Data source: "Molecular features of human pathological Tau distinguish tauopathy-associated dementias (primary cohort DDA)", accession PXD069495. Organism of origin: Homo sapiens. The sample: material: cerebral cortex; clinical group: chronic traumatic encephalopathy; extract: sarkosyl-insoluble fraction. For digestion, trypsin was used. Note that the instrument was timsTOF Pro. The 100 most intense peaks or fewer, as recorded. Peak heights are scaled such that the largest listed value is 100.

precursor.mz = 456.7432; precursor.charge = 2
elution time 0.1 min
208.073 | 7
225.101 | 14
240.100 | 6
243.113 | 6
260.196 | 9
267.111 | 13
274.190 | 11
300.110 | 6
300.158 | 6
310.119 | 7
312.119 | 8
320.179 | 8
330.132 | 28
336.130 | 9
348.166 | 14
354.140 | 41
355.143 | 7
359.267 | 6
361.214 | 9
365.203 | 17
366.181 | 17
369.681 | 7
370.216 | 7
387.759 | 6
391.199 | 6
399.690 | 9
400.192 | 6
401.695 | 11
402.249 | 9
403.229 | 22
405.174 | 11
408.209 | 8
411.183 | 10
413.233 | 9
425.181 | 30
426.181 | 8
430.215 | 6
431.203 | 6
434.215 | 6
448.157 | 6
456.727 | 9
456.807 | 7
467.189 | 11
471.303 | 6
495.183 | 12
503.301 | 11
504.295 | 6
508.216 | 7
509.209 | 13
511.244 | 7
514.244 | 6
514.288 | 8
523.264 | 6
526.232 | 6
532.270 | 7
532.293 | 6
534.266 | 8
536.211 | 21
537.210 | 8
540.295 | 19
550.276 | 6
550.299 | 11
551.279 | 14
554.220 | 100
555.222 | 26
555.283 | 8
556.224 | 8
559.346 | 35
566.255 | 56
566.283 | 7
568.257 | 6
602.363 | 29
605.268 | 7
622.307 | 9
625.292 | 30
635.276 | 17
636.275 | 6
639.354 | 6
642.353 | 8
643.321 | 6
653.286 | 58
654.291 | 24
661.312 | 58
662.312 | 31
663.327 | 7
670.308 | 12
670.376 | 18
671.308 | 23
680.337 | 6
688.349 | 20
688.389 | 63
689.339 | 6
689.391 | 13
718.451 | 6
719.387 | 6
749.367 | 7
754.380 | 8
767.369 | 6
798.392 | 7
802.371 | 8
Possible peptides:
1. SHEAEVLK, probability 0.99
Modified residues: none
Explained intensity: 44%
Cleavages seen: 6 of 7
Protein match: Stathmin (STMN1, P16949)
Protein positions: 63-70
Observed mass: 911.472 Da
Order not fixed by the main ion series: L7-K8
What each peak is:
260.196 → y2
359.267 → y3
559.346 → y5
688.389 → y6
413.233 → y7²⁺
225.101 → b2
354.140 → b3
425.181 → b4
554.220 → b5
653.286 → b6
670.376 → y6-H2O
336.130 → b3-H2O
536.211 → b5-H2O
635.276 → b6-H2O
625.292 → a6
300.158 → internal AEV
312.119 → internal EAE-H2O
330.132 → internal EAE
467.189 → internal HEAE
355.143 → b3 iso1
426.181 → b4 iso1
537.210 → b5-H2O iso1
555.222 → b5 iso1
556.224 → b5 iso2
636.275 → b6-H2O iso1
654.291 → b6 iso1
689.391 → y6 iso1